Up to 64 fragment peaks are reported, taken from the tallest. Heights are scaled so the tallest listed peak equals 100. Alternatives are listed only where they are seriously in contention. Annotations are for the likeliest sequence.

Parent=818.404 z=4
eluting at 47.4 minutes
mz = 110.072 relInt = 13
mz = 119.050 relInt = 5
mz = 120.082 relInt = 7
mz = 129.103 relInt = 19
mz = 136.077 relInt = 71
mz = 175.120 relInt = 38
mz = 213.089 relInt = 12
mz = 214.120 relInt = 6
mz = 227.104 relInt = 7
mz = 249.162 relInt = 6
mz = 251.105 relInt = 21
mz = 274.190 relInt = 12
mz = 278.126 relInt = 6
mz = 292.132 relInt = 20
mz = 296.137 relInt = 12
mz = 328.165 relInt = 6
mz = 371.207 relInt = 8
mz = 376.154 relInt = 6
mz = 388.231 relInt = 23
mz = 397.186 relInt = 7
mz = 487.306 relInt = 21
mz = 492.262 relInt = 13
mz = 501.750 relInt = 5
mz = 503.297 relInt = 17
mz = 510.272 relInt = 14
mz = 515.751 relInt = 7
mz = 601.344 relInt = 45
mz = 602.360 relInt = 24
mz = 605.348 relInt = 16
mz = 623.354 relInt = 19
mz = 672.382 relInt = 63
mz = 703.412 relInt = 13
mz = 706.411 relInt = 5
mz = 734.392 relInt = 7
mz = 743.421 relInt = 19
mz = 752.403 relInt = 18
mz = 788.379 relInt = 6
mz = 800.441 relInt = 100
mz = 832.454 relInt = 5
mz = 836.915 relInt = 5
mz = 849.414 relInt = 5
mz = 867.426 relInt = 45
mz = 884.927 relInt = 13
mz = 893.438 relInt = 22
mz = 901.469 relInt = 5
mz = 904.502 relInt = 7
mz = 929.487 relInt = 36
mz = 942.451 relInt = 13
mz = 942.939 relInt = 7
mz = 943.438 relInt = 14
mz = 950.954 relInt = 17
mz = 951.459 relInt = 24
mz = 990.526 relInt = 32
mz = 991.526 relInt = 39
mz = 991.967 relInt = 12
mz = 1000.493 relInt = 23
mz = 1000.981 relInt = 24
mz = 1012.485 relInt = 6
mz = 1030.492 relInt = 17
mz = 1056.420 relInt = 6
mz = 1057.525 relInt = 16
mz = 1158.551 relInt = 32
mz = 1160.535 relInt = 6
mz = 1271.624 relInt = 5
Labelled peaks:
y1: 175.120
y2: 274.190
y3: 388.231
y4: 487.306
y5: 601.344
y6: 672.382
y7: 743.421
y8: 800.441
y9: 929.487
y16^2: 893.438
y17^2: 950.954
y18^2: 1000.493
b3: 296.137
b4: 397.186
b5: 510.272
b6: 623.354
b7: 752.403
b8: 867.426
b9: 1030.492
b9^2: 515.751
b10: 1158.551
b11: 1271.624
y3-NH3: 371.207
y16-NH3^2: 884.927
y17-NH3^2: 942.451
y18-NH3^2: 991.967
b3-H2O: 278.126
b5-H2O: 492.262
b6-H2O: 605.348
b7-H2O: 734.392
b8-H2O: 849.414
b9-H2O: 1012.485
int(NV): 214.120
int(YQ): 292.132
int(NVN): 328.165
Imm-H: 110.072
Imm-Y: 136.077
y17^2 M+1: 951.459
Sequence: TGHTLLEDYQIVDNSQRENQEGAANVNVR, 99%
Molecular formula: C135H216N44O51
Share of listed intensity explained: 72%
Source protein: Spartin (SPART, Q8N0X7)
Taxon: Homo sapiens
Measured neutral mass: 3269.587 Da
Residues the ladder does not order: T1-H3, N14-Q20

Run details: Taxonomy: Homo sapiens. Precursor fragmentation: HCD.